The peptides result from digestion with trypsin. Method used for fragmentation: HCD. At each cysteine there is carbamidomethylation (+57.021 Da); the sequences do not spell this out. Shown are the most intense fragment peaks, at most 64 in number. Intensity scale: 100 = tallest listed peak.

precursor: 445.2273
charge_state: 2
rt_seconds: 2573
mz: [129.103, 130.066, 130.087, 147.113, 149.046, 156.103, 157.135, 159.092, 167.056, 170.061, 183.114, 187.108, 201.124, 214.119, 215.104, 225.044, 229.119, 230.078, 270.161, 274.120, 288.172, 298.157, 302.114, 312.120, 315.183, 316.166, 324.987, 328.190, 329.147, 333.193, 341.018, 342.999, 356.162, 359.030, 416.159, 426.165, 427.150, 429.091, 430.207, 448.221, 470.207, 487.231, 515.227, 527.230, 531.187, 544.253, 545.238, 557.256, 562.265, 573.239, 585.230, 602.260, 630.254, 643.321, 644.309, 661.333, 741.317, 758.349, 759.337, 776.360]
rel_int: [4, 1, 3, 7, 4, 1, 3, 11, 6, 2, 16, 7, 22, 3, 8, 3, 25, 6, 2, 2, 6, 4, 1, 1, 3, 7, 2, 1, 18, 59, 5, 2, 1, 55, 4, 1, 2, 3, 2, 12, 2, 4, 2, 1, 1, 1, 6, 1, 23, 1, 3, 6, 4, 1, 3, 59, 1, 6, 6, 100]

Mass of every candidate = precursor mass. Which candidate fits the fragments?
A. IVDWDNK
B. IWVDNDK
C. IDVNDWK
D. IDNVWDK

Answer: C
The b and y ion matches total 4 for A, 2 for B, 9 for C and 5 for D.

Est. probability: 99%
Assignments:
m/z 129.103: y1-H2O
m/z 130.087: y1-NH3
m/z 147.113: y1
m/z 159.092: imm. W
m/z 187.108: int. DV-CO
m/z 201.124: a2
m/z 214.119: int. VN
m/z 215.104: int. DV
m/z 229.119: b2
m/z 230.078: int. ND
m/z 274.120: int. DW-CO
m/z 302.114: int. DW
m/z 315.183: y2-H2O
m/z 316.166: y2-NH3
m/z 328.190: b3
m/z 329.147: int. DVN
m/z 333.193: y2
m/z 416.159: int. NDW
m/z 430.207: y3-H2O
m/z 448.221: y3
m/z 515.227: int. VNDW
m/z 544.253: y4-H2O
m/z 545.238: y4-NH3
m/z 557.256: b5
m/z 562.265: y4
m/z 643.321: y5-H2O
m/z 644.309: y5-NH3
m/z 661.333: y5
m/z 758.349: y6-H2O
m/z 759.337: y6-NH3
m/z 776.360: y6